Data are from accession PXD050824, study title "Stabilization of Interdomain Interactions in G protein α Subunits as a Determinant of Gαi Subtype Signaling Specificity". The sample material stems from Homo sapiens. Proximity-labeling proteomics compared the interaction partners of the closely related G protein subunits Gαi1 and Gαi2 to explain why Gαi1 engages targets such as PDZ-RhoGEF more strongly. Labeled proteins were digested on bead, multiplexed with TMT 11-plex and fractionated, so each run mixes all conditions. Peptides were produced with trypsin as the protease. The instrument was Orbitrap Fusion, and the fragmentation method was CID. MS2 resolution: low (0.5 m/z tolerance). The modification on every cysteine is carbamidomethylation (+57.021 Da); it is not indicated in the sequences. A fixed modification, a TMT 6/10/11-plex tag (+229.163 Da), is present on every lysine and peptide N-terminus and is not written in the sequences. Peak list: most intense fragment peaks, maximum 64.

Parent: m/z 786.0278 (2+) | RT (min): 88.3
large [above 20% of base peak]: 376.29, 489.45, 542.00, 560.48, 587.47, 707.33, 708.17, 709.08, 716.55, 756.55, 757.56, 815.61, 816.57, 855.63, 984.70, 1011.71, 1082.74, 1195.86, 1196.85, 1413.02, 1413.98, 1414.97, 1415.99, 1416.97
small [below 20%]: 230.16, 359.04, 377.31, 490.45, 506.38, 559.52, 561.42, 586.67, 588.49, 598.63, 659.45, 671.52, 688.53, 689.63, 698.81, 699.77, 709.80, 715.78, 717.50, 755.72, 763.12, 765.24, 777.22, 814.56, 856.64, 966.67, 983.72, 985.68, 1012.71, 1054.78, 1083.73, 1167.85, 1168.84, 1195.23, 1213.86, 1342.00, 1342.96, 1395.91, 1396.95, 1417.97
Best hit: KEVPVAIK
Reliability: firm
Runners-up: none close
Elemental formula: C65[13C]12H134N13[15N]3O17 | Calculated mass: 1570.0426 Da | Precursor error: -1.0 ppm | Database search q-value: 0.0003 | From protein: Ephrin type-A receptor 2 (EPHA2, P29317)
Fragment ions:
376.29	y1
377.31	y1 13C
489.45	y2
490.45	y2 13C
506.38	b5++
542.00	b6++
559.52	a1
560.48	y3
561.42	y3 13C
587.47	b1
588.49	b1 13C
598.63	b7++
659.45	y4
688.53	a2
716.55	b2
717.50	b2 13C
756.55	y5
757.56	y5 13C
777.22	parent-H2O++
815.61	b3
816.57	b3 13C
855.63	y6
856.64	y6 13C
966.67	y7-H2O
983.72	a5
984.70	y7
985.68	y7 13C
1011.71	b5
1012.71	b5 13C
1054.78	a6
1082.74	b6
1083.73	b6 13C
1167.85	a7
1195.86	b7
1196.85	b7 13C